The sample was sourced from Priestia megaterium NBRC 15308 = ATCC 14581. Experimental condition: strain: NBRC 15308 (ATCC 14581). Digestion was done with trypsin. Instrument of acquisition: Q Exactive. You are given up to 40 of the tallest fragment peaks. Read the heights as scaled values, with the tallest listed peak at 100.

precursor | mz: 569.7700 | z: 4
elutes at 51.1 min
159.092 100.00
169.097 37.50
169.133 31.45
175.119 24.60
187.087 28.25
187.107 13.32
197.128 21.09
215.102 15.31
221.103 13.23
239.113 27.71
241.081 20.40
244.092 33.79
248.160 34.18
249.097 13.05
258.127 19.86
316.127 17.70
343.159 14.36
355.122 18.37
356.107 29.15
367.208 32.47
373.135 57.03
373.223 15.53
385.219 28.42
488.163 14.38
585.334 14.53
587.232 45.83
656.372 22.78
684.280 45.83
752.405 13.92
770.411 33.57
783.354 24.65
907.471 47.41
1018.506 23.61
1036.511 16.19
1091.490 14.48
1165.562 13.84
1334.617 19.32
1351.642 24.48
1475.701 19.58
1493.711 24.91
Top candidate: VDQEDPVAAWEEHNASLHTK
Assignment confidence: 99%
Chemical formula: C98H146N28O35 | Calculated monoisotopic mass: 2275.0505 Da | Precursor mass error: +0.2 ppm | Bond coverage: 14 of 19 | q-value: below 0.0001 | From protein: Thermophilic metalloprotease family protein (BG04_5395, A0A0B6ATK2) | Position in protein: 179-198 | Species: Priestia megaterium | Neutral mass: 2275.051 Da | Residues the ladder does not order: V1-D2, E4-D5, S16-L17, T19-K20
What each peak is:
| m/z | ion |
|---|---|
| 159.092 | imm. W |
| 169.133 | PV-28 internal |
| 187.107 | a2 |
| 197.128 | PV internal |
| 215.102 | b2 |
| 221.103 | HT-18 internal |
| 239.113 | HT internal |
| 244.092 | DQ internal |
| 248.160 | y2 |
| 316.127 | WE internal |
| 343.159 | b3 |
| 355.122 | DQE-18 internal |
| 367.208 | y3-18 |
| 373.135 | DQE internal |
| 385.219 | y3 |
| 488.163 | DQED internal |
| 585.334 | y5 |
| 587.232 | b5 |
| 656.372 | y6 |
| 684.280 | b6 |
| 752.405 | y7-18 |
| 770.411 | y7 |
| 783.354 | b7 |
| 907.471 | y8 |
| 1018.506 | y9-18 |
| 1036.511 | y9 |
| 1165.562 | y10 |
| 1334.617 | y11-17 |
| 1351.642 | y11 |
| 1475.701 | y13-18 |
| 1493.711 | y13 |